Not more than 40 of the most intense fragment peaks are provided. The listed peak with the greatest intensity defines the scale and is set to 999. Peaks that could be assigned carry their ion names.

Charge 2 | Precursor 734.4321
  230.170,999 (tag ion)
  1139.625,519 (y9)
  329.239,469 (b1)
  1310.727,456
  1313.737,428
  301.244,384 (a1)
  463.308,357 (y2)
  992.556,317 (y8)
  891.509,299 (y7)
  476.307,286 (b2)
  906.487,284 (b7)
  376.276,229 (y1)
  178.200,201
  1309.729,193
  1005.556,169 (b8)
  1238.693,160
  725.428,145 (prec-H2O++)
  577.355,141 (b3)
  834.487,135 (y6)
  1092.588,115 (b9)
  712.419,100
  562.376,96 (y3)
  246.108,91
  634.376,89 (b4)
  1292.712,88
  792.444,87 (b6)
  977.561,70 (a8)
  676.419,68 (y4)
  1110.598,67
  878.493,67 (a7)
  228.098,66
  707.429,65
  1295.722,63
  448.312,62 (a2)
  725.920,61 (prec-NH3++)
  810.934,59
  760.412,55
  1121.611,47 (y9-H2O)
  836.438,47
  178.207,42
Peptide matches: {"(+229.16)-VFTGTGNVSK(+229.16)": "99%"}
PTMs: a TMT 6/10/11-plex tag on the N-terminus and a TMT 6/10/11-plex tag on K10
Formula: C60[13C]8H112N14[15N]2O19
Precursor error: -0.2 ppm
Matched intensity: 72%
Cleavages seen: 8 of 9
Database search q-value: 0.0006
Protein's organism: Mus musculus
Precursor neutral mass: 1466.850 Da

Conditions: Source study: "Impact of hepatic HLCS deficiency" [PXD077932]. The sample derives from Mus musculus. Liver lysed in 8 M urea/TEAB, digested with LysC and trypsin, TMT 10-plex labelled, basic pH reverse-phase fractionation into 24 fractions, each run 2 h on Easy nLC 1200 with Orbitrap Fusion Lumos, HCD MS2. Experimental condition: run type: fraction series; material: liver; genotype: Hlcs floxed; time: 24 h fasted; tmt mix: eGFP-injected control and iCre-injected Hlcs liver knockout; fraction: 11. The peptides come from proteins digested with trypsin. The measurements used Orbitrap Fusion Lumos as the mass spectrometer and HCD for fragmentation.